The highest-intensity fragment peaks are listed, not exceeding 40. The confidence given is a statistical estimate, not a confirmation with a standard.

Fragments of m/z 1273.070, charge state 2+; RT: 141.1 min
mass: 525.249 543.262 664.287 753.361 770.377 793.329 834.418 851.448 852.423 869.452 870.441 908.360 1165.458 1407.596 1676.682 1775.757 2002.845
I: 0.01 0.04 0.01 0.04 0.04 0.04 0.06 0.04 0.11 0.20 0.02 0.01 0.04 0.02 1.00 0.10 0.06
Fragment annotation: [(1676.68, "y16"), (869.45, "b8"), (852.42, "b8-NH3"), (1775.76, "y17"), (2002.85, "y19"), (770.38, "b7"), (753.36, "b7-NH3"), (1165.46, "y11"), (851.45, "b8-H2O"), (543.26, "b5"), (793.33, "y7"), (1407.60, "y13"), (908.36, "y8"), (525.25, "b5-H2O"), (664.29, "y6")]
Hits:
  C[Pyro-carbamidomethyl]KATVNLVPGDEIAADDEGESESR - 0.35
Neutral mass: 2544.125 Da

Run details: Sample origin: Pseudomonas putida KT2440. Sample details: strain: PaW85 (KT2440 isogenic); material: whole cells; genotype: rluA deletion; medium: M9 glucose + casamino acids; time: mid-log phase. Cleaved with trypsin. Data acquired on LTQ Orbitrap XL.